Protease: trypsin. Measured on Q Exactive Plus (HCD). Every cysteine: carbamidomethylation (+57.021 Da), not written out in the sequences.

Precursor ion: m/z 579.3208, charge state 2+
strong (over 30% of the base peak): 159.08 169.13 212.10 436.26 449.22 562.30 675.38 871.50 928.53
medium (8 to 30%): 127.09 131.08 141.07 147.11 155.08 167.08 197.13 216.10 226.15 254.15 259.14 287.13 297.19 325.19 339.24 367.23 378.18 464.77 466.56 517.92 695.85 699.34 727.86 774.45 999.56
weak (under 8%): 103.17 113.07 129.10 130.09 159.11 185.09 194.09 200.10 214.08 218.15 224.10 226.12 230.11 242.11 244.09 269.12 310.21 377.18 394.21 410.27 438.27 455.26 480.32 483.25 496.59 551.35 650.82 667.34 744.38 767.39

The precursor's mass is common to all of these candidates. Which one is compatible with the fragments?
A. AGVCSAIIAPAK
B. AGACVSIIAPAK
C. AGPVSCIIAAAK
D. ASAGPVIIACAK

Which one? D, ASAGPVIIACAK. Matched b and y ions by option: 2 for A, 3 for B, 4 for C and 16 for D.

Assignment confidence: confident, 99%
Ions assigned:
mz,ion
127.09,GP-CO internal
129.10,y1-H2O
130.09,y1-NH3
131.08,a2
141.07,b2-H2O
147.11,y1
155.08,GP internal
159.08,b2
169.13,PV-CO internal
197.13,PV internal
212.10,b3-H2O
216.10,SAG internal
218.15,y2
226.12,AGP internal
230.11,b3
254.15,GPV internal
259.14,a4
269.12,b4-H2O
287.13,b4
310.21,PVI internal
325.19,AGPV internal
367.23,GPVI internal
378.18,y3
436.26,y8++
449.22,y4
464.77,y9++
483.25,b6
562.30,y5
675.38,y6
774.45,y7
871.50,y8
928.53,y9
999.56,y10